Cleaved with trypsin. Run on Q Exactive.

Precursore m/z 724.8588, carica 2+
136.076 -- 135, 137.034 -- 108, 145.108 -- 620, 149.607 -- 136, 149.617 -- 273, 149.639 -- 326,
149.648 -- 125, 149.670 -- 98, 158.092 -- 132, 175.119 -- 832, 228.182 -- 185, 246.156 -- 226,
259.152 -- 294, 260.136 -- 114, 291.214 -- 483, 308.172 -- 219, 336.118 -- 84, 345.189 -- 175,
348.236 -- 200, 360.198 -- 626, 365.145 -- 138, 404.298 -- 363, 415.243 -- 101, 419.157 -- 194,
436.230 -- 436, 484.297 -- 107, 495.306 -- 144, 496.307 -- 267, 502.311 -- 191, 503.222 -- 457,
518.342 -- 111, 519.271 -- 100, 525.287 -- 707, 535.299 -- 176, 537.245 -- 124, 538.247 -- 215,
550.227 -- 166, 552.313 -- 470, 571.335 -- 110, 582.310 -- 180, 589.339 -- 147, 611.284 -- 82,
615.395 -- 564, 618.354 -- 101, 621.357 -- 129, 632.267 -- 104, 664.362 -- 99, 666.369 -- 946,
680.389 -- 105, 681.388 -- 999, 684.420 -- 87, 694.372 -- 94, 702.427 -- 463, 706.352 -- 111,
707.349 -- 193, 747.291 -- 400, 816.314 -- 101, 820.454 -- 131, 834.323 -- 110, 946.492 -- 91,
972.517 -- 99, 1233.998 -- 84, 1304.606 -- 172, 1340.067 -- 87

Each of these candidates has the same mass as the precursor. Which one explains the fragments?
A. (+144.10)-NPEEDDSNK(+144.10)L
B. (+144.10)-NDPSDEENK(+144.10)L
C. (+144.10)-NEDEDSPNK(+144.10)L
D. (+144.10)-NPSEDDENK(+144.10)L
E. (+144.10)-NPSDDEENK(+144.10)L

C

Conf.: 99%
Labelled peaks: 145.108 [tag ion], 259.152 [b1], 360.198 [a2], 404.298 [y2], 484.297 [internal-PNK(+144.10)], 503.222 [b3], 518.342 [y3], 571.335 [internal-SPNK(+144.10)], 615.395 [y4], 632.267 [b4], 684.420 [y5-H2O], 702.427 [y5], 747.291 [b5], 816.314 [b6-H2O], 834.323 [b6], 946.492 [y7]